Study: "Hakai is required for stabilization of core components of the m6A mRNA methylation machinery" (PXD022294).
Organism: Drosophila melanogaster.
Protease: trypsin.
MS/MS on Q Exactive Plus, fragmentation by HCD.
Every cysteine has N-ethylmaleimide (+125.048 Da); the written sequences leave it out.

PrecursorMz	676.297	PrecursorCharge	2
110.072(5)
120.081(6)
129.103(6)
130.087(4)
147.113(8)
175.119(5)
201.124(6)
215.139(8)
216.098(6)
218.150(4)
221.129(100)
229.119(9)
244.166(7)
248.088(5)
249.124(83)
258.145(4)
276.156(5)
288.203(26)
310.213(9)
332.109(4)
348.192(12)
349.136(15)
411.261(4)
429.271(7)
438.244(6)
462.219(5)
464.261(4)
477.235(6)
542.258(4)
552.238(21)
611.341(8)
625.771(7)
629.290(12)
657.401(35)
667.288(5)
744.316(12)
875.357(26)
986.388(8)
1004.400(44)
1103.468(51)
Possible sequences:
- TFVEMDSHEEK (prob. 0.99)
PTMs: none
Molecular formula: C57H86N14O22S
Calculated mass: 1350.5762 Da
Bonds covered: 9 of 10
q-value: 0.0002
Measured neutral mass: 1350.579 Da
Residues whose order the peaks leave open: H8-E9
Interpreted peaks: 221.129 a2; 249.124 b2; 1103.468 y9; 1004.400 y8; 875.357 y7; 552.238 y9^2; 348.192 b3; 744.316 y6; 629.290 y5; 229.119 int. VE; 147.113 y1; 986.388 y8-H2O; 625.771 y10^2; 120.081 F immonium; 477.235 b4; 129.103 y1-H2O; 201.124 int. VE-CO; 110.072 H immonium; 276.156 y2; 667.288 parent-H2O^2; 542.258 y4; 258.145 y2-H2O; 130.087 y1-NH3